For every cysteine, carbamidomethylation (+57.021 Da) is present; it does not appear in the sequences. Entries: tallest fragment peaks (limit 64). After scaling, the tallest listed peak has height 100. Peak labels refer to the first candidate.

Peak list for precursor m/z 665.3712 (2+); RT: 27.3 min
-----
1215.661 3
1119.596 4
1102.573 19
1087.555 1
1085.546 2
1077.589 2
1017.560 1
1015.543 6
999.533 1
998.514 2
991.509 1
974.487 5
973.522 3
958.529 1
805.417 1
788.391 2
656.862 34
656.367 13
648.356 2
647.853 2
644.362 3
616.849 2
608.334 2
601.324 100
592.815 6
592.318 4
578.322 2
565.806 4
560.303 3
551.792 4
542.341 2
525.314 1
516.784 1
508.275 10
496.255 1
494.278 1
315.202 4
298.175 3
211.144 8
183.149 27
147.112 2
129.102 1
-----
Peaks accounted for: 147.112 y1 | 315.202 y3 | 542.341 y5 | 516.784 y10(2+) | 1119.596 y11 | 560.303 y11(2+) | 616.849 y12(2+) | 211.144 b2 | 298.175 b3 | 1015.543 b10 | 508.275 b10(2+) | 592.318 b12(2+) | 129.102 y1-H2O | 525.314 y5-NH3 | 958.529 y9-NH3 | 1102.573 y11-NH3 | 551.792 y11-NH3(2+) | 1215.661 y12-NH3 | 608.334 y12-NH3(2+) | 998.514 b10-NH3 | 183.149 a2 | 656.367 prec-H2O(2+) | 656.862 prec-NH3(2+) | 592.815 b12(2+)+i
Putative peptide: PISGGGYRARPAK
How sure: 99%
Other possibilities: none found
Formula: C58H96N20O16; Error: -2.6 ppm; Share of listed intensity explained: 54%; Protein's organism: Homo sapiens; Precursor neutral mass: 1328.728 Da

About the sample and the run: The material is from Homo sapiens. Sample details: material: L-PRF conditioned medium; extract: conditioned medium, 3 kDa ultrafiltration. Enzymatic digestion was performed using trypsin. Precursors were fragmented using HCD; instrument: LTQ Orbitrap Elite.